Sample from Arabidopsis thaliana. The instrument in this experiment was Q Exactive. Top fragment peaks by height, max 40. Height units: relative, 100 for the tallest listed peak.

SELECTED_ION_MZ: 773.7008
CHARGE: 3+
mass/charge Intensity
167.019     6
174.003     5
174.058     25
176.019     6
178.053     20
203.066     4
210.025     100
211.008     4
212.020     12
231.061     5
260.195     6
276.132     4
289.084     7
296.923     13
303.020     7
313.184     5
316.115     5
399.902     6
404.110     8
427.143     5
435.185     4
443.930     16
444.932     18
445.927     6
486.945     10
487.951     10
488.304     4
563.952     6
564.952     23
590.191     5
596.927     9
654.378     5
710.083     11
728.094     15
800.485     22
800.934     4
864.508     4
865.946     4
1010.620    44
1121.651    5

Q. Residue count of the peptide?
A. The peptide has 19 residues.

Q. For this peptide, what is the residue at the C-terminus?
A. Residue: lysine (K).

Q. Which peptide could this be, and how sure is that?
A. (+42.01)-MDDWEAEDFQPLPSKVELK (almost certain)

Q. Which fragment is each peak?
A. 174.058 b1, 260.195 y2, 289.084 b2, 313.184 internal PSK, 316.115 internal AED, 404.110 b3, 488.304 y4, 590.191 b4, 654.378 internal PSKVEL, 800.485 y7, 800.934 y14(2+), 1010.620 y9, 1121.651 y10-17

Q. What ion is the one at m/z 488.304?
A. mz=488.304; ion=y4; description=the last 4 residues (VELK), charge 1+

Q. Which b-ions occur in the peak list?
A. b1, b2, b3 and b4.

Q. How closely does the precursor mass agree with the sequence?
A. Expected m/z 773.6998; deviation +1.3 ppm.